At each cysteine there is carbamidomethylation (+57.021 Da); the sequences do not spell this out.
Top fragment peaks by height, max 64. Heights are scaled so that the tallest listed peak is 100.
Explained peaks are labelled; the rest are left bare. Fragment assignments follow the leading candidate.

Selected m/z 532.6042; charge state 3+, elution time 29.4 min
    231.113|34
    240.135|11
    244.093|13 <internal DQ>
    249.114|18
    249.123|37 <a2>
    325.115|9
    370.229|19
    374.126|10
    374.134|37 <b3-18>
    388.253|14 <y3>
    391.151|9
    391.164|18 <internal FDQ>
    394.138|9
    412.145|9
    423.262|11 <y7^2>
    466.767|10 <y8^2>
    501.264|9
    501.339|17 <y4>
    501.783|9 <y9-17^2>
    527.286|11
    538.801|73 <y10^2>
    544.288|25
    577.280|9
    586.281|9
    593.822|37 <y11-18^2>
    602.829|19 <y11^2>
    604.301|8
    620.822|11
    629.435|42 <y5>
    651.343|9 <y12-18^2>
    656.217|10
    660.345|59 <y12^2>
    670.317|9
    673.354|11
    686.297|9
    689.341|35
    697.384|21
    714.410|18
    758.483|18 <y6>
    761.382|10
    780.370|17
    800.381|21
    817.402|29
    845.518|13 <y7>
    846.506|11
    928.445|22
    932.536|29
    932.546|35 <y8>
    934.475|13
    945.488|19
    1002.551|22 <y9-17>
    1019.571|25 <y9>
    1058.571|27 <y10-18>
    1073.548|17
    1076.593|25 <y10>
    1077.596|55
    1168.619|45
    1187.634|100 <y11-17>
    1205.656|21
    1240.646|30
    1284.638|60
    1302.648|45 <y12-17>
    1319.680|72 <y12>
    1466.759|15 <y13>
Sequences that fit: {"EFDQGSSSEKIQKL": 0.99}
Modifications: none; Calculated monoisotopic mass: 1594.7839 Da; Mass error: +4.3 ppm; Cleavages seen: 11 of 13; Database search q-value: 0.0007; Neutral mass: 1594.791 Da; Peptide ends: one end was not made by the enzyme; Order not shown by the fragments: Q12-L14

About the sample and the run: Sample source (organism): Arabidopsis thaliana. The study maps in vitro phosphorylation sites of the Arabidopsis phosphatase BSU1 (Kelch domain, phosphatase domain and full-length protein) expressed in baculovirus-infected insect cells. The proteins were analysed alone (control) or after incubation with the GSK3 kinase BIN2 expressed in E. coli, with ATP and MgCl2. The proteins were cleaved with chymotrypsin.